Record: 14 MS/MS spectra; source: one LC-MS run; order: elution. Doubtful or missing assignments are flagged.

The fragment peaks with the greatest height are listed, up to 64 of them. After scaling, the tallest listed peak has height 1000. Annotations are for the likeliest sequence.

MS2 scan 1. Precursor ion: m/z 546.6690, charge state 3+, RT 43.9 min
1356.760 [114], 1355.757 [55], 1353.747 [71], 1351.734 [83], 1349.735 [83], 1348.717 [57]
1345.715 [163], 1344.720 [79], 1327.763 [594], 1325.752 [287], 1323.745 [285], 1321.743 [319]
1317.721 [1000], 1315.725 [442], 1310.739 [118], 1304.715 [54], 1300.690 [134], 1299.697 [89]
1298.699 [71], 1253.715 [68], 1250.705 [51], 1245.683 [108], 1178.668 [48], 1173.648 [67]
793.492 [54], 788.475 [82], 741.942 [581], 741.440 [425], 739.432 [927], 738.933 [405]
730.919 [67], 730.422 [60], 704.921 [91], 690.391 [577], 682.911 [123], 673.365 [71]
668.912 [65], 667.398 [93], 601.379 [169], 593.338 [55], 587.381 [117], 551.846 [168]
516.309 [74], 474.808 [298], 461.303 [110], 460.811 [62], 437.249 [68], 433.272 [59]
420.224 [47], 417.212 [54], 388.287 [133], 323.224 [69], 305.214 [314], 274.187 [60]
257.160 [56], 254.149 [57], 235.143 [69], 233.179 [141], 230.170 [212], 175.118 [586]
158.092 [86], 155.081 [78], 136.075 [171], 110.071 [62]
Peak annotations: {"175.12": "y1", "690.39": "y6", "305.21": "whole tag", "474.81": "b3++", "136.08": "immonium Y", "601.38": "b6++", "551.85": "b5++", "682.91": "b7++", "587.38": "internal K[TMTpro]PG", "158.09": "y1-NH3", "516.31": "b2", "673.37": "y6-NH3", "437.25": "y3", "274.19": "y2", "254.15": "internal PGV", "257.16": "y2-NH3", "593.34": "y5", "417.21": "internal PGVY", "420.22": "y3-NH3"}
Best hit: [TMTpro]-PNK[TMTpro]PGVYVR - very high, 99%
Modifications: a TMTpro tag on the N-terminus and a TMTpro tag on K3 | Molecular formula: C63[13C]14H126N16[15N]4O18 | Calculated mass: 1636.9910 Da | Intensity explained: 28% | Taxon: Homo sapiens

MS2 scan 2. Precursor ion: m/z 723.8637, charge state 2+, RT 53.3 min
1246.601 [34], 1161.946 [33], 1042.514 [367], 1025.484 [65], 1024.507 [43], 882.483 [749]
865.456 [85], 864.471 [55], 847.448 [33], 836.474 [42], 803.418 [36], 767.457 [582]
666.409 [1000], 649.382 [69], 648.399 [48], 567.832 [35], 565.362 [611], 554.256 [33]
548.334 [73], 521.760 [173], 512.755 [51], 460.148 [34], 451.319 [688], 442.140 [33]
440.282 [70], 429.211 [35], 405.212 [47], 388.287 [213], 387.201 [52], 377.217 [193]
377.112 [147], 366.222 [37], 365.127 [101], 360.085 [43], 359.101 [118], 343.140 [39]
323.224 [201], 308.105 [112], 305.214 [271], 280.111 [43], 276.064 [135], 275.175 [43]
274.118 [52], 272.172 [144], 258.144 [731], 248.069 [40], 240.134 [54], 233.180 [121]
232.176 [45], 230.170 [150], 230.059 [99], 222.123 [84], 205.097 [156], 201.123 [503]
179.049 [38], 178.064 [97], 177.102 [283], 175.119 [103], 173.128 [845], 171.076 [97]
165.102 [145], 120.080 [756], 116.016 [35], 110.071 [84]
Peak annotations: {"666.41": "y3", "173.13": "a2", "120.08": "immonium F", "882.48": "y5", "258.14": "b3", "451.32": "y1", "565.36": "y2", "767.46": "y4", "201.12": "b2", "1042.51": "y6", "177.10": "internal GF-CO", "305.21": "whole tag", "377.22": "a4", "521.76": "y6++", "205.10": "internal GF", "377.11": "internal C[Carbamidomethyl]DT", "276.06": "internal C[Carbamidomethyl]D", "359.10": "internal C[Carbamidomethyl]DT-H2O", "308.11": "internal FC[Carbamidomethyl]", "365.13": "internal GFC[Carbamidomethyl]", "865.46": "y5-NH3", "548.33": "y2-NH3", "649.38": "y3-NH3", "1025.48": "y6-NH3", "864.47": "y5-H2O", "240.13": "b3-H2O", "387.20": "b4-H2O", "512.76": "y6-H2O++", "648.40": "y3-H2O", "405.21": "b4", "1024.51": "y6-H2O", "280.11": "internal FC[Carbamidomethyl]-CO", "248.07": "internal C[Carbamidomethyl]D-CO", "1246.60": "y8"}
Best hit: SLGFC[Carbamidomethyl]DTTNK[TMTpro] - very high, 99%
Modifications: carbamidomethylation on C5 and a TMTpro tag on K10 | Molecular formula: C55[13C]7H100N14[15N]2O21S | Calculated mass: 1445.7145 Da | Intensity explained: 80% | Taxon: Homo sapiens

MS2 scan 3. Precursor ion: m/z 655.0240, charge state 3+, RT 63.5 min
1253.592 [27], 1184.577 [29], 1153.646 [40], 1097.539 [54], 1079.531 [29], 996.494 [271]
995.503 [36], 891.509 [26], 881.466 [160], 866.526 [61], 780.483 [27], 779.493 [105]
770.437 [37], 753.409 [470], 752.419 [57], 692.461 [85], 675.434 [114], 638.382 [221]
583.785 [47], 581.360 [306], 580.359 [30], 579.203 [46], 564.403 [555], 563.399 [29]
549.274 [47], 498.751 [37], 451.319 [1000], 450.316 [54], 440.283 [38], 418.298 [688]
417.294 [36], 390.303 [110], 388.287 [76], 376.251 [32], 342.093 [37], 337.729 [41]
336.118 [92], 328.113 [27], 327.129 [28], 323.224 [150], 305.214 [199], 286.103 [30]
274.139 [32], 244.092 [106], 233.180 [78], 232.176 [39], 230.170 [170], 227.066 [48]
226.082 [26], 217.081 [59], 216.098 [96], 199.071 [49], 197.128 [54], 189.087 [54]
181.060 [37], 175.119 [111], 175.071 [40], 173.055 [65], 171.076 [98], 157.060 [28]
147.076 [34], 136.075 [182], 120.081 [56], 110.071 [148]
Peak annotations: {"451.32": "y1", "418.30": "b1", "564.40": "y2", "753.41": "b4", "581.36": "b2", "996.49": "b6", "638.38": "b3", "305.21": "whole tag", "136.08": "immonium Y", "881.47": "b5", "675.43": "y3-NH3", "390.30": "a1", "244.09": "internal N[Deamidated]Q", "779.49": "y4", "171.08": "internal TS-H2O", "216.10": "internal SQ", "336.12": "internal YGN[Deamidated]", "692.46": "y3", "173.06": "internal GN[Deamidated]", "866.53": "y5", "217.08": "internal DT", "189.09": "internal TS", "1097.54": "b7", "199.07": "internal DT-H2O", "175.07": "internal SS", "147.08": "internal SS-CO", "1184.58": "b8", "1079.53": "b7-H2O", "157.06": "internal SS-H2O", "1253.59": "b9-H2O"}
Best hit: [TMTpro]-IYGN[Deamidated]QDTSSQLK[TMTpro] - high, 90%; else [TMTpro]-IYGNQ[Deamidated]DTSSQLK[TMTpro] - very low, 10%
Modifications: a TMTpro tag on the N-terminus, deamidation on N4 and a TMTpro tag on K12 | Molecular formula: C73[13C]14H141N17[15N]4O29 | Calculated mass: 1962.0555 Da | Intensity explained: 75% | Taxon: Homo sapiens

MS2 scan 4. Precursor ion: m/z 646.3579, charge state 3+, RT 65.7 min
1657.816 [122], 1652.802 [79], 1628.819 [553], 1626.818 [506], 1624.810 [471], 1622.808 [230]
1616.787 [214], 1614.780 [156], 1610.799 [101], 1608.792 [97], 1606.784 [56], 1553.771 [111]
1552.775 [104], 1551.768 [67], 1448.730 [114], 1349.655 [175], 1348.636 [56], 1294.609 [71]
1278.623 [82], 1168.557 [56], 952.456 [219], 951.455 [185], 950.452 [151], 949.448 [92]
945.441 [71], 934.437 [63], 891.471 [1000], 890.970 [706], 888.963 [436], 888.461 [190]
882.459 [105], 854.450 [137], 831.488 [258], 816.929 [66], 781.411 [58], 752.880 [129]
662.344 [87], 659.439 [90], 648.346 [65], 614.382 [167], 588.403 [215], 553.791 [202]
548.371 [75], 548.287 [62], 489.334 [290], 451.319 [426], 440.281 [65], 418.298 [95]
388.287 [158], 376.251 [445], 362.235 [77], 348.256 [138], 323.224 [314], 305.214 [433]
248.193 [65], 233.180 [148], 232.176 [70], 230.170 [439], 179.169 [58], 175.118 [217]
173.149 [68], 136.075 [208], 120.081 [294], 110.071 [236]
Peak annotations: {"376.25": "b1", "305.21": "whole tag", "451.32": "y1", "489.33": "b2", "831.49": "b6", "588.40": "b3", "136.08": "immonium Y", "553.79": "y6++", "1349.66": "y9", "614.38": "y2", "348.26": "a1", "1448.73": "y10", "659.44": "b4", "1278.62": "y8", "781.41": "y11++"}
Best hit: [TMTpro]-AIVAGDQNVEYK[TMTpro] and a sodium ion in place of a proton (+21.982 Da), position not fixed by the fragments - high, 90%
Taxon: Homo sapiens

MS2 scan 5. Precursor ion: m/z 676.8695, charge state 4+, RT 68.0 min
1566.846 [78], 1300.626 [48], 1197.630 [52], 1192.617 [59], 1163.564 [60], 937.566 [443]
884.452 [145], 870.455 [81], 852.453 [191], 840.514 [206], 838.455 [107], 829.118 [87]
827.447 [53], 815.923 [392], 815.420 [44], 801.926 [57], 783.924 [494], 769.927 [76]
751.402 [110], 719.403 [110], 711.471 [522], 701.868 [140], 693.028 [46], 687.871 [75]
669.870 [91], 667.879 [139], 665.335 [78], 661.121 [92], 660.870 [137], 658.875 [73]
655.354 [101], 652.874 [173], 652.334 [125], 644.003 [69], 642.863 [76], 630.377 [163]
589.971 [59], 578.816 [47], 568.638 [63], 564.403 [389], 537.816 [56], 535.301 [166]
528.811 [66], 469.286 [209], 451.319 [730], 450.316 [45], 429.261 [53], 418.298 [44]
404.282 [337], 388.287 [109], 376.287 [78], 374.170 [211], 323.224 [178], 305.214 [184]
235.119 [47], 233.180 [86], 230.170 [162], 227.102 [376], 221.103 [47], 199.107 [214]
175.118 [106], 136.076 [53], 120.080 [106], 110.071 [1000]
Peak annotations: {"110.07": "immonium H", "451.32": "y1", "711.47": "y3", "937.57": "y5", "815.92": "b12++", "564.40": "y2", "227.10": "internal PE", "404.28": "b1", "199.11": "internal PE-CO", "374.17": "internal PEF", "469.29": "y5++", "840.51": "y4", "305.21": "whole tag", "535.30": "b7++", "630.38": "b3", "884.45": "b13++", "701.87": "b10++", "660.87": "precursor-CH4SO++++", "652.33": "b9++", "751.40": "b11++", "120.08": "immonium F", "661.12": "precursor-CH4SO++++ isotope", "376.29": "a1", "665.34": "b15+++", "1566.85": "b12-CH4SO", "642.86": "y8-H2O++", "528.81": "y6-H2O++", "589.97": "b13+++", "537.82": "y6++", "429.26": "b5++", "578.82": "b8++", "235.12": "internal HP"}
Best hit: [TMTpro]-VPEARPN[Deamidated]SM[Oxidation]VVEHPEFLK[TMTpro] - high, 95%
Modifications: a TMTpro tag on the N-terminus, deamidation on N7, oxidation on M9 and a TMTpro tag on K18 | Molecular formula: C109[13C]14H196N26[15N]4O35S | Calculated mass: 2703.4551 Da | Intensity explained: 69% | Taxon: Homo sapiens

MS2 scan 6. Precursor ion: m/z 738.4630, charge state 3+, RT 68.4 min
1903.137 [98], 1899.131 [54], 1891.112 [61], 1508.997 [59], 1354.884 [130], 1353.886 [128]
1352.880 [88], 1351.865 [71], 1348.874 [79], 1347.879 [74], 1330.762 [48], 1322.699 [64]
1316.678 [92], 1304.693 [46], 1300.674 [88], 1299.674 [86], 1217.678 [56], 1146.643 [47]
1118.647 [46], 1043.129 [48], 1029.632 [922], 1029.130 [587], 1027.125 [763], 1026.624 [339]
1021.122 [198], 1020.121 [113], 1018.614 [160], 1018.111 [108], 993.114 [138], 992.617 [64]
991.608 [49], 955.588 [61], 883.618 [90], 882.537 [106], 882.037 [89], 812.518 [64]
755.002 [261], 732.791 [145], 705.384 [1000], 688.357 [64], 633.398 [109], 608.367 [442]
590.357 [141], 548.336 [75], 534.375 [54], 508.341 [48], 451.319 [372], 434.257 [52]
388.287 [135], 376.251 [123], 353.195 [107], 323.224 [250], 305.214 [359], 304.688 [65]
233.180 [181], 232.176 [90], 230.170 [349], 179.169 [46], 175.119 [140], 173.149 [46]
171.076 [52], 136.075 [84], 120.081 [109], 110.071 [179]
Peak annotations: {"705.38": "b3", "451.32": "y1", "305.21": "whole tag", "755.00": "y9++", "732.79": "precursor-NH3+++", "590.36": "b2", "353.20": "b3++", "882.54": "b11++ isotope", "883.62": "y2", "882.04": "b11++", "812.52": "y10++", "688.36": "b3-NH3", "1509.00": "y9", "1217.68": "b9", "534.38": "y4++", "434.26": "b1", "1330.76": "b10", "1146.64": "b8", "1118.65": "a8"}
Best hit: [TMTpro]-ERN[Deamidated]GLSLAALK[TMTpro]K[TMTpro] - very high, 99%
Modifications: a TMTpro tag on the N-terminus, deamidation on N3, a TMTpro tag on K11 and a TMTpro tag on K12 | Molecular formula: C80[13C]21H176N20[15N]6O27 | Calculated mass: 2212.3725 Da | Intensity explained: 30% | Taxon: Homo sapiens

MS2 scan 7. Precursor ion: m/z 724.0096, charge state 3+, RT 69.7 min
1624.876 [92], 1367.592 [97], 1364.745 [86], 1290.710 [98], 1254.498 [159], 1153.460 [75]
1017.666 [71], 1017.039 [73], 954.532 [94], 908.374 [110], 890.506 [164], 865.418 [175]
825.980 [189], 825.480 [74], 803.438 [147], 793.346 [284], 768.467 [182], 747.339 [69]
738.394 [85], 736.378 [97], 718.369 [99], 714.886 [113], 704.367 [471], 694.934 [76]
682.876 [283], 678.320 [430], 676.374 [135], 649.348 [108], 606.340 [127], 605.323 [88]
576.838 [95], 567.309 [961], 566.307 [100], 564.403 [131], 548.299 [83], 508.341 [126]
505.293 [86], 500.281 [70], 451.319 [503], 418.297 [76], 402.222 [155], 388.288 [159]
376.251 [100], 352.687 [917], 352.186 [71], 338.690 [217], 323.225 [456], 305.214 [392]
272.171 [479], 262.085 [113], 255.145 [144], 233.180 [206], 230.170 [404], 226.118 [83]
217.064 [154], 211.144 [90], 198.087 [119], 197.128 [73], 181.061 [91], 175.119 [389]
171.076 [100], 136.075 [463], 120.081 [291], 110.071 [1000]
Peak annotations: {"110.07": "immonium H", "567.31": "b2", "352.69": "b3++", "272.17": "y2", "704.37": "b3", "136.08": "immonium Y", "678.32": "y5", "305.21": "whole tag", "175.12": "y1", "120.08": "immonium F", "793.35": "y6", "1254.50": "y10", "402.22": "b4++", "803.44": "b4", "255.15": "y2-NH3", "676.37": "a3", "908.37": "y7", "566.31": "b7++", "1367.59": "y11", "1153.46": "y9", "500.28": "b6-H2O++"}
Best hit: [TMTpro]-FDHVITNMN[Deamidated]N[Deamidated]NYEPR - very high, 98%
Modifications: a TMTpro tag on the N-terminus, deamidation on N9 and deamidation on N10 | Molecular formula: C88[13C]7H141N23[15N]2O31S | Calculated mass: 2169.0122 Da | Intensity explained: 55% | Taxon: Homo sapiens

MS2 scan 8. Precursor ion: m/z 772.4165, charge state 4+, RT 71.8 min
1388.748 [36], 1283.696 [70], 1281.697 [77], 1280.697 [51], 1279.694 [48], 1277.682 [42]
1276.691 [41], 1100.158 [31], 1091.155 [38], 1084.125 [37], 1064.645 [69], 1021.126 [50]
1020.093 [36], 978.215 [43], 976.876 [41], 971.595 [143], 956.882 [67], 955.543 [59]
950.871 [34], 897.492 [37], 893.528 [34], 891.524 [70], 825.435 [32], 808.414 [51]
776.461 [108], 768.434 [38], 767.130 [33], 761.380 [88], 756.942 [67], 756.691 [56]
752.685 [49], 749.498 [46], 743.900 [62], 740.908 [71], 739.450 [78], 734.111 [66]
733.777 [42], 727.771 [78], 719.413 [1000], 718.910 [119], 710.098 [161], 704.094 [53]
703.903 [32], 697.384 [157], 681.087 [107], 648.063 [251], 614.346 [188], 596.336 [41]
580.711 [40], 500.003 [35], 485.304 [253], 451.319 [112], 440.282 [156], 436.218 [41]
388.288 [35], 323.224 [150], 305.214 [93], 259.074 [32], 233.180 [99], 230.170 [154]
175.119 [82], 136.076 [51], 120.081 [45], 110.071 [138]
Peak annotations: none
Best hit: no confident match

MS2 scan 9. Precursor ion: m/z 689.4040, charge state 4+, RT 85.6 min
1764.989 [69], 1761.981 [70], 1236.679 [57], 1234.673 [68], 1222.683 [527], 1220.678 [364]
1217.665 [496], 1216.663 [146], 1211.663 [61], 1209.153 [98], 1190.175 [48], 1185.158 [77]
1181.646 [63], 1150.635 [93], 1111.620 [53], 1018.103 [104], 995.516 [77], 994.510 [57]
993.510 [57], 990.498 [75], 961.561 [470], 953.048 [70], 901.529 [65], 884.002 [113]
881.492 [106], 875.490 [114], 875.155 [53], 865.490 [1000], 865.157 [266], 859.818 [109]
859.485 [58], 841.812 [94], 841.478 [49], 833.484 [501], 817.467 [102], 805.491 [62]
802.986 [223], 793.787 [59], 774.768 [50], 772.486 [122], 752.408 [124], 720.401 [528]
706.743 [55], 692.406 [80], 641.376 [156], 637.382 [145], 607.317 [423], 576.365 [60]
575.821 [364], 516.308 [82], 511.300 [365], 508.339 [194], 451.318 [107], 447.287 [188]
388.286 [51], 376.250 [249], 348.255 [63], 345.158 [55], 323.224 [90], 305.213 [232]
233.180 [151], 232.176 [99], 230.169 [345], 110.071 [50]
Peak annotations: none
Best hit: no peptide assigned

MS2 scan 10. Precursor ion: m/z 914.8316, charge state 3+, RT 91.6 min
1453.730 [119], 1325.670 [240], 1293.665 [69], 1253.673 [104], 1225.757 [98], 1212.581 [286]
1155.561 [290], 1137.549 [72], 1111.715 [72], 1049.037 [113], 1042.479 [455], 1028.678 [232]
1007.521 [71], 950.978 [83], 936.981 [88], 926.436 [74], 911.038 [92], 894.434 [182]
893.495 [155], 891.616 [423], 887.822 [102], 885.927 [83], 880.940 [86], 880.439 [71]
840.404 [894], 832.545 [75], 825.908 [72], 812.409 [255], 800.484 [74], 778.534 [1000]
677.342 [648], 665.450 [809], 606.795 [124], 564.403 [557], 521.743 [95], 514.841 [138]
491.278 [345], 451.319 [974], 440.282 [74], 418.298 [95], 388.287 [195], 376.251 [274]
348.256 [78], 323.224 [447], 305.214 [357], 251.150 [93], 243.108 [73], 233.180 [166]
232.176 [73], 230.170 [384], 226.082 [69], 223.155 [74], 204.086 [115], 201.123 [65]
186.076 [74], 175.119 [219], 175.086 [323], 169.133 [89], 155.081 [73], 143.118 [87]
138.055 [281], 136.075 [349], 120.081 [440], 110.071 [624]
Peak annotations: {"778.53": "y4", "451.32": "y1", "840.40": "b5", "665.45": "y3", "677.34": "b4", "110.07": "immonium H", "564.40": "y2", "1042.48": "b6", "891.62": "y5", "305.21": "whole tag", "136.08": "immonium Y", "491.28": "b2", "1155.56": "b7", "1212.58": "b8", "376.25": "b1", "812.41": "a5", "1325.67": "b9", "1028.68": "y6", "893.50": "precursor-CH4SO+++", "514.84": "y6++", "1453.73": "b10", "1225.76": "y8-CH4SO", "251.15": "internal HL", "348.26": "a1", "926.44": "b13++", "223.16": "internal HL-CO", "243.11": "internal QN", "1111.72": "y7-CH4SO", "1137.55": "b7-H2O"}
Best hit: [TMTpro]-ADGEYW[Oxidation]LGLQNM[Oxidation]HLLTLK[TMTpro] - high, 90%
Modifications: a TMTpro tag on the N-terminus, oxidation on W6, oxidation on M12 and a TMTpro tag on K18 | Molecular formula: C112[13C]14H198N26[15N]4O35S | Calculated mass: 2741.4708 Da | Intensity explained: 67% | Taxon: Homo sapiens

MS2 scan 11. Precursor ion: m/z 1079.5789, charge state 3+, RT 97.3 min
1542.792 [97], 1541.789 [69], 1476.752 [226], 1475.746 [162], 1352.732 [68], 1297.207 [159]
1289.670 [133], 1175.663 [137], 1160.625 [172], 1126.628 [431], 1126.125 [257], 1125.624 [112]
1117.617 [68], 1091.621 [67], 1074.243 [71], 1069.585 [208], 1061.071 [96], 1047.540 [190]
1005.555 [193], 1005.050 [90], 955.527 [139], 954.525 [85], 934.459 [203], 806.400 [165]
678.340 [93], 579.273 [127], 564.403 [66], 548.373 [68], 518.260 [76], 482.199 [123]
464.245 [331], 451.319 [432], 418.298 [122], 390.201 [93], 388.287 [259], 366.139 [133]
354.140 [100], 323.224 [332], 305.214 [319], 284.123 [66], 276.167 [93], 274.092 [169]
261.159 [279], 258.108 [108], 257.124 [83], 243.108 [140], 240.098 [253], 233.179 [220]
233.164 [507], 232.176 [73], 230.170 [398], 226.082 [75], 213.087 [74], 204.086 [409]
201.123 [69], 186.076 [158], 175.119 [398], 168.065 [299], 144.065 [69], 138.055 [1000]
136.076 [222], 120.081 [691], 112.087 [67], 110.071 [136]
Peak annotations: {"120.08": "immonium F", "233.16": "a2", "1126.63": "y16++ 2nd isotope", "175.12": "y1", "464.25": "y4", "305.21": "whole tag", "261.16": "b2", "1126.13": "y16++ isotope", "1476.75": "y12 isotope", "934.46": "y8", "1005.56": "y14++ isotope", "1047.54": "y9", "1160.63": "y10", "806.40": "y7", "1475.75": "y12", "1289.67": "y11", "579.27": "y5", "1125.62": "y16++", "276.17": "y2", "678.34": "y6", "390.20": "b3", "1005.05": "y14++", "954.53": "y13++", "518.26": "b4", "112.09": "immonium R-NH3"}
Best hit: FLEQQNQVLQTK[TMTpro]WELLQQVDTSTR - very high, 99%
Modifications: a TMTpro tag on K12 | Molecular formula: C137[13C]7H231N37[15N]2O45 | Calculated mass: 3235.7162 Da | Intensity explained: 45% | Taxon: Homo sapiens

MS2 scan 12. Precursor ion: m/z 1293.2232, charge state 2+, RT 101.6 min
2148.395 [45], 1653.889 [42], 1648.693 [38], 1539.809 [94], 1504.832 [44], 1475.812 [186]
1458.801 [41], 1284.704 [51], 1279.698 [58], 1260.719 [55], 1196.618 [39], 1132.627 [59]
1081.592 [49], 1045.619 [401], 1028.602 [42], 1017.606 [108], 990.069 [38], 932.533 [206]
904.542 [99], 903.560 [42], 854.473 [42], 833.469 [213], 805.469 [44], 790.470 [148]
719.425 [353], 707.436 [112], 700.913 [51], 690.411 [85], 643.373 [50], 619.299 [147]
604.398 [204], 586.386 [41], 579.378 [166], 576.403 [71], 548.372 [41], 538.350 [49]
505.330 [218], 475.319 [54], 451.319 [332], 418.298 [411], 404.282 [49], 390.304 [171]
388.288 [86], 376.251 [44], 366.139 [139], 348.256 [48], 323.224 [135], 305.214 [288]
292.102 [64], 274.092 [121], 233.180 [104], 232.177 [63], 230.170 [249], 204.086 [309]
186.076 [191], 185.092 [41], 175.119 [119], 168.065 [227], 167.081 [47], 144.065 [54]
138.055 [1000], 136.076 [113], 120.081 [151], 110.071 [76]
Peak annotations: {"418.30": "b1", "1045.62": "b7", "719.43": "b4", "451.32": "y1", "305.21": "whole tag", "505.33": "b2", "833.47": "b5", "932.53": "b6", "604.40": "b3", "1475.81": "y10-CH4SO", "390.30": "a1", "579.38": "y2", "120.08": "immonium F", "790.47": "y4-CH4SO", "707.44": "y3", "1017.61": "y6-CH4SO", "904.54": "a6", "1539.81": "y10", "690.41": "y3-NH3", "576.40": "a3", "1132.63": "y7-CH4SO", "1279.70": "y8-CH4SO", "1260.72": "precursor-CH4SO++", "1081.59": "y6", "805.47": "a5", "854.47": "y4", "903.56": "y5-CH4SO", "1028.60": "b7-NH3", "586.39": "b3-H2O", "1196.62": "y7"}
Best hit: [TMTpro]-ISVN[Deamidated]NVLPVFDNLM[Oxidation]QQK[TMTpro] as its M+1 isotope - high, 90%
Modifications: a TMTpro tag on the N-terminus, deamidation on N4, oxidation on M14 and a TMTpro tag on K17 | Molecular formula: C103[13C]14H192N24[15N]4O34S | Calculated mass: 2583.4228 Da | Intensity explained: 53% | Taxon: Homo sapiens

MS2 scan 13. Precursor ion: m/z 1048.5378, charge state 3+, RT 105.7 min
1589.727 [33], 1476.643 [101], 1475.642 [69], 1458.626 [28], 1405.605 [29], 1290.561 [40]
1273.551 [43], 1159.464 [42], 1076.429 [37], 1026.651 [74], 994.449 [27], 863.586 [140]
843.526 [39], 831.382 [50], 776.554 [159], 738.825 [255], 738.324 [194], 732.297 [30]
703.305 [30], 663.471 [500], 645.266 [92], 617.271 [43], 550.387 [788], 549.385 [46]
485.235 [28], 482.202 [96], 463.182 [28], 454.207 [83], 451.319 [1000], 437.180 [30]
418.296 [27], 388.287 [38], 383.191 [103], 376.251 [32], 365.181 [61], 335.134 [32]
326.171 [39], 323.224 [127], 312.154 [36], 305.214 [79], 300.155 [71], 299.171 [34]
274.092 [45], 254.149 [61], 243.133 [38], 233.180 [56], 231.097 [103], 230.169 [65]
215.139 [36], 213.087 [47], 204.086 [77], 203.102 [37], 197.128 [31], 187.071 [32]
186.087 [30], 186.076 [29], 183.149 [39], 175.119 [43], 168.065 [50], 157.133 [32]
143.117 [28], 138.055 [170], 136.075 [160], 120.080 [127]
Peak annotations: {"451.32": "y1", "550.39": "y2", "663.47": "y3", "136.08": "immonium Y", "776.55": "y4", "863.59": "y5", "120.08": "immonium F", "231.10": "internal TE", "1476.64": "b14 isotope", "482.20": "b5", "645.27": "b6", "454.21": "a5", "305.21": "whole tag", "1026.65": "y6", "300.16": "internal IEG", "1475.64": "b14", "213.09": "internal TE-H2O", "617.27": "a6", "1159.46": "b11-H2O", "1290.56": "b12", "243.13": "internal IE", "203.10": "internal TE-CO", "1076.43": "b10", "215.14": "internal TI", "299.17": "internal INA", "187.07": "internal EG", "335.13": "b4", "197.13": "internal TI-H2O", "732.30": "b7", "186.09": "internal NA", "1458.63": "b14-NH3"}
Best hit: YGGGFYSTQDTINAIEGLTEYSLLVK[TMTpro] - very high, 99%
Modifications: a TMTpro tag on K26 | Molecular formula: C137[13C]7H220N30[15N]2O46 | Calculated mass: 3142.6035 Da | Intensity explained: 68% | Taxon: Homo sapiens

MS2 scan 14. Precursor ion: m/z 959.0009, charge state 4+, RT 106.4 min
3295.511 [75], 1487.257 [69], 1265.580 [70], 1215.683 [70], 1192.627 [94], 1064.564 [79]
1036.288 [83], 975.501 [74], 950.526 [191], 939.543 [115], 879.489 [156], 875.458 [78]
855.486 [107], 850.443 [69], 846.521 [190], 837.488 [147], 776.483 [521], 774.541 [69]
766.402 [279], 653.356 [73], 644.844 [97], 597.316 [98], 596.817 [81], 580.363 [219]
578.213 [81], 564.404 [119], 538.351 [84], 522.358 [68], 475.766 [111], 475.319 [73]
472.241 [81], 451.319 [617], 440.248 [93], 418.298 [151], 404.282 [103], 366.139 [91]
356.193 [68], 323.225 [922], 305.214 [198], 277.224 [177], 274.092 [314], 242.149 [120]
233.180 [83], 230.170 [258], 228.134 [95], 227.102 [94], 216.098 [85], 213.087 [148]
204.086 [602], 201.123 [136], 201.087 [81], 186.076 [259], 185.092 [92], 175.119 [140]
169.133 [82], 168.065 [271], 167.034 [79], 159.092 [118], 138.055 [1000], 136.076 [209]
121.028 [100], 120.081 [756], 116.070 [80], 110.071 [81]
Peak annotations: {"120.08": "immonium F", "451.32": "y1", "776.48": "y4", "766.40": "b5", "580.36": "y2", "136.08": "immonium Y", "305.21": "whole tag", "950.53": "b7", "879.49": "b6", "939.54": "y5", "228.13": "internal LGG", "1192.63": "b9", "1064.56": "b8", "356.19": "internal NQL"}
Best hit: [TMTpro]-AFAGDIANQLATDAVQILGGN[Deamidated]GFNTEYPVEK[TMTpro] - moderate, 70%; else [TMTpro]-AFAGDIANQLATDAVQILGGNGFN[Deamidated]TEYPVEK[TMTpro] - very low, 15%
Taxon: Homo sapiens

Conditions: The sample material stems from Homo sapiens. The proteins had been digested by trypsin. Instrument and fragmentation method: Orbitrap Exploris 480, HCD.